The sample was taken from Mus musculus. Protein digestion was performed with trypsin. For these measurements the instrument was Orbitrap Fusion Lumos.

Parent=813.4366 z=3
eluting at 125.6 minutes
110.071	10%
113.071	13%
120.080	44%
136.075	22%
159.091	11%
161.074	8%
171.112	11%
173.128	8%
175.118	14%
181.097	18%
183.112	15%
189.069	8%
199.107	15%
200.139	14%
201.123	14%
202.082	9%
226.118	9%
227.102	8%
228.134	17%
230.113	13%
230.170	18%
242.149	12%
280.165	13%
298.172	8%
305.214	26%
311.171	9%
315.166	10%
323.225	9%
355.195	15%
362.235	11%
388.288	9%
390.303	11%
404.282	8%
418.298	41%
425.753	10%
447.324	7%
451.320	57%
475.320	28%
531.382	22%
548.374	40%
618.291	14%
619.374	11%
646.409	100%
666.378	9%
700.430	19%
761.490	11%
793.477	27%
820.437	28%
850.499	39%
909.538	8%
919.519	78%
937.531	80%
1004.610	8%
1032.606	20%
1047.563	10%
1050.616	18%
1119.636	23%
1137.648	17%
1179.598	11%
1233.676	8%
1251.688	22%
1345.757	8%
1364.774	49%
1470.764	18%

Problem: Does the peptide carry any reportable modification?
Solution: Yes, it has a TMTpro tag on the N-terminus.

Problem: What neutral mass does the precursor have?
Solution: Using (m/z − 1.00728) × 3, the mass is 2437.288 Da.

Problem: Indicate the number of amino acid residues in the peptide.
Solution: 20 residues long.

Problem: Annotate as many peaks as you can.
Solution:
| m/z | ion |
|---|---|
| 618.291 | y6 |
| 418.298 | b1 +[TMTpro]-L |
| 531.382 | b2 +L |
| 646.409 | b3 +D |
| 793.477 | b4 +F |
| 850.499 | b5 +G |
| 937.531 | b6 +S |
| 1050.616 | b7 +L |
| 1137.648 | b8 +S |
| 1251.688 | b9 +N |
| 1364.774 | b10 +L |
| 919.519 | b6-18 |
| 1032.606 | b7-18 |
| 1119.636 | b8-18 |
| 1233.676 | b9-18 |
| 390.303 | a1 |
| 909.538 | a6 |
| 161.074 | int(GM-28) |
| 171.112 | int(PT-28) |
| 173.128 | int(SL-28) |
| 181.097 | int(PT-18) |
| 183.112 | int(SL-18) |
| 189.069 | int(GM) |
| 199.107 | int(PT) |
| 200.139 | int(NL-28) |
| 201.123 | int(SL) |
| 202.082 | int(SN) |
| 226.118 | int(QP) |
| 228.134 | int(NL) |
| 230.113 | int(TQ) |
| 242.149 | int(LQ) |
| 315.166 | int(LSN) |
| 355.195 | int(PTVG) |
| 120.080 | immonium F |
| 305.214 | whole tag |

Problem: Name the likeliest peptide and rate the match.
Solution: [TMTpro]-LLDFGSLSNLQVTQPTVGMN (confidence 0.99)

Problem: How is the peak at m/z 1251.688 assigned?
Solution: The peak at m/z 1251.688 comes from b9, that is, the first 9 residues (LLDFGSLSN), charge 1+.

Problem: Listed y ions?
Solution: y6.

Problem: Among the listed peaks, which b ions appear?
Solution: b1, b2, b3, b4, b5, b6, b7, b8, b9 and b10.